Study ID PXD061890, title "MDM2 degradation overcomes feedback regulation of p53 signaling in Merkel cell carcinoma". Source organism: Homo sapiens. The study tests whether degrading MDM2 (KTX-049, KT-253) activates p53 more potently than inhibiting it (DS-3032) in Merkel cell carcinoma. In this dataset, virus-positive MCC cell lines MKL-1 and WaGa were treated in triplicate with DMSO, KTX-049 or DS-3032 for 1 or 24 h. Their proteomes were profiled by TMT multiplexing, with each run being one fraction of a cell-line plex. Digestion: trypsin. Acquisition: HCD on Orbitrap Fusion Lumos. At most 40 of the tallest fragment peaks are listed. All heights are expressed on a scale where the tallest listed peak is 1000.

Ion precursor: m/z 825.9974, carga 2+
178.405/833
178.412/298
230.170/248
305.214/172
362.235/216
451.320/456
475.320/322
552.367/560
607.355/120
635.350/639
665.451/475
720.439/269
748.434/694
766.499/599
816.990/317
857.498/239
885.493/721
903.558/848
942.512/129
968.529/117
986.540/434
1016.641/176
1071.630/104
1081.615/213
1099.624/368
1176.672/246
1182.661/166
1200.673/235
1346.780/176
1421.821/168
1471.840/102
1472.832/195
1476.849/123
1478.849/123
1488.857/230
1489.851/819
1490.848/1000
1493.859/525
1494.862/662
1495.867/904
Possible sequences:
1. [TMTpro]-GIC[Carbamidomethyl]IHTLTK[TMTpro]: 99%
Formula: C61[13C]14H129N15[15N]4O19S | Matched intensity: 57% | Cleavages seen: 8 of 8 | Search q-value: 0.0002 | From protein: F-box-like/WD repeat-containing protein TBL1XR1 (TBL1XR1, Q9BZK7) | Location: 432-440 | Taxon: Homo sapiens | Observed mass: 1649.980 Da
Fragment ions:
305.214	whole tag
362.235	b1
451.320	y1
475.320	b2
552.367	y2
607.355	a3
635.350	b3
665.451	y3
720.439	a4
748.434	b4
766.499	y4
816.990	parent-H2O^2
857.498	a5
885.493	b5
903.558	y5
968.529	b6-H2O
986.540	b6
1016.641	y6
1071.630	a7
1081.615	b7-H2O
1099.624	b7
1176.672	y7
1182.661	b8-H2O
1200.673	b8